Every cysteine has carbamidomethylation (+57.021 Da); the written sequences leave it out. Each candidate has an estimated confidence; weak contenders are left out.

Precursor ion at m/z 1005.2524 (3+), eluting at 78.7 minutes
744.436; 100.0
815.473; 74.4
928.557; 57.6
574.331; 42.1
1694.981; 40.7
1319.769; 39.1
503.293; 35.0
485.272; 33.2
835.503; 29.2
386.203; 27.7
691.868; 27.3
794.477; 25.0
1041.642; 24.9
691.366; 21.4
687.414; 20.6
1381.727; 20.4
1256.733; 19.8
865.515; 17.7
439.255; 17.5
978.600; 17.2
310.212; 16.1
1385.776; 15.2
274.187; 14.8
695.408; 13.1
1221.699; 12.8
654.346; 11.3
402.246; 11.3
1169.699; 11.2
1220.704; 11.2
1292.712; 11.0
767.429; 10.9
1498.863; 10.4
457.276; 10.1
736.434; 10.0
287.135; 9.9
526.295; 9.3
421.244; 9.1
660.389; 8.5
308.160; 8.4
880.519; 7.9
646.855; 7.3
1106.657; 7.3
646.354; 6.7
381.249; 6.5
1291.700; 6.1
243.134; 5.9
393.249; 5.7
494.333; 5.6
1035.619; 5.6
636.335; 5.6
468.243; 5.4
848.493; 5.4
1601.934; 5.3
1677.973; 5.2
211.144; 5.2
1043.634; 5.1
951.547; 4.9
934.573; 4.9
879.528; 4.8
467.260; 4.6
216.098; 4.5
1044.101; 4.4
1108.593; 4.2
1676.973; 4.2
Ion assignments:
mz,ion
274.19,y2 +VR
402.25,y3 +Q
503.29,y4 +T
574.33,y5 +A
687.41,y6 +L
744.44,y7 +G
815.47,y8 +A
928.56,y9 +L
1041.64,y10 +L
1169.70,y11 +Q
1256.73,y12 +S
1385.78,y13 +E
1498.86,y14 +L
1694.98,y16 +PV
386.20,b4
485.27,b5 +V
695.41,b7 +PL
794.48,b8 +V
865.52,b9 +A
978.60,b10 +L
1035.62,b11 +G
1106.66,b12 +A
1220.70,b13 +N
1319.77,b14 +V
1676.97,y16-18
467.26,b5-18
468.24,b5-17
848.49,b9-17
457.28,a5
211.14,internal-PL
216.10,internal-SQ
243.13,internal-LE
287.14,internal-TGQ
310.21,internal-VPL
381.25,internal-PLVA
439.26,internal-PVLE
494.33,internal-PLVAL
654.35,internal-PVLESQ
1221.70,b13 isotope
1677.97,y16-18 isotope
Shortlist:
1) VTGQVPLVALGANVPVLESQLLAGLATQVR: very strong
Chemical formula: C135H233N37O40
Monoisotopic mass: 3012.7336 Da
Precursor mass error: +0.6 ppm
Matched intensity: 77%
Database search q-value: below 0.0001
Protein match: Flp pilus assembly protein CpaB (cpaB2, Q0K4T9)
Position in protein: 84-113
Species: Cupriavidus necator

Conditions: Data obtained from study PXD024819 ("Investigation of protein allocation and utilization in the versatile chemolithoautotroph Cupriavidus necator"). Source organism: Cupriavidus necator H16. Sample conditions: strain: H16 (DSM 428); genome: GCA_000009285.2; material: whole cells; setting: chemostat steady state; medium: minimal medium, ammonium limitation (fructose carbon source); dilution rate: 0.25 per hour. Protease for the digest: trypsin. Instrument: Q Exactive HF (fragmentation by HCD).